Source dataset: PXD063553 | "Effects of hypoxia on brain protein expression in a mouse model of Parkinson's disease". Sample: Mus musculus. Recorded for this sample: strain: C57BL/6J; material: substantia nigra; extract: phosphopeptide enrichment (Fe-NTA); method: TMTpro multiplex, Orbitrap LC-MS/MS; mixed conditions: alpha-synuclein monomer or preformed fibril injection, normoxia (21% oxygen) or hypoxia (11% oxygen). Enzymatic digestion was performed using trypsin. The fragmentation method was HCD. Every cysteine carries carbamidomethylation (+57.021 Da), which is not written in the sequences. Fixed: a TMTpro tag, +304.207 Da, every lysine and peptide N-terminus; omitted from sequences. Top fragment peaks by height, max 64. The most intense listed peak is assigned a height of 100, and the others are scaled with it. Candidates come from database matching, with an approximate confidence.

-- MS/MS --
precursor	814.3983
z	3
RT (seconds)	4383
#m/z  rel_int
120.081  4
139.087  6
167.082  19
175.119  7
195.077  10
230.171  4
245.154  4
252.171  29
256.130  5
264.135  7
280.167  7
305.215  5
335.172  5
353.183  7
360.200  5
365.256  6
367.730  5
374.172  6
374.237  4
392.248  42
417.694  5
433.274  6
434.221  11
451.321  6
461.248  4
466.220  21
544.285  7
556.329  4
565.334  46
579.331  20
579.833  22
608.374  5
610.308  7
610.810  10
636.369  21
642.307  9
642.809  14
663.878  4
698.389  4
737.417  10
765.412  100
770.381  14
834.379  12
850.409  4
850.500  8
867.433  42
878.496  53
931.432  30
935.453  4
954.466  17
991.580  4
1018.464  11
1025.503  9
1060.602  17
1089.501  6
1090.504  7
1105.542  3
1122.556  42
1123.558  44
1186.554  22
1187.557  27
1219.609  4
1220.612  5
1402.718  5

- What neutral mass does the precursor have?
  2440.173 Da, obtained as 3 × (m/z − 1.00728).

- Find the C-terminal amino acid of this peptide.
  R, that is, arginine.

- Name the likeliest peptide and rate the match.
  SPFEIIS(+79.97)PPASPPEM(+15.99)TGQR
Estimated confidence: near certain
Close rivals: none found

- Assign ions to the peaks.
  120.081 (imm(F)), 175.119 (y1), 256.130 (int PAS), 305.215 (intact tag), 353.183 (int PPAS), 360.200 (y3), 374.172 (int PFE), 392.248 (b1), 417.694 (y7++), 434.221 (y8-CH4SO++), 461.248 (y4), 466.220 (y8++), 544.285 (y5-CH4SO), 608.374 (a3), 610.308 (y12-CH4SO++), 636.369 (b3), 642.307 (y12++), 642.809 (y12++ isotope), 737.417 (a4), 765.412 (b4), 770.381 (y7-CH4SO), 834.379 (y7), 850.500 (a5), 867.433 (y8-CH4SO), 878.496 (b5), 931.432 (y8), 954.466 (y9-CH4SO), 991.580 (b6), 1018.464 (y9), 1025.503 (y10-CH4SO), 1060.602 (b7-H3PO4), 1089.501 (y10), 1090.504 (y10 isotope), 1122.556 (y11-CH4SO), 1123.558 (y11-CH4SO isotope), 1186.554 (y11), 1187.557 (y11 isotope), 1219.609 (y12-CH4SO), 1220.612 (y12-CH4SO isotope)

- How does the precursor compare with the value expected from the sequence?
  Compared with the calculated m/z (814.3963), the error amounts to +2.5 ppm.

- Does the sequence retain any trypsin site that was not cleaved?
  Count: 0.

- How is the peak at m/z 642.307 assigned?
  Identity of m/z 642.307: y12++ - the last 12 residues (PPASPPEMTGQR), charge 2+.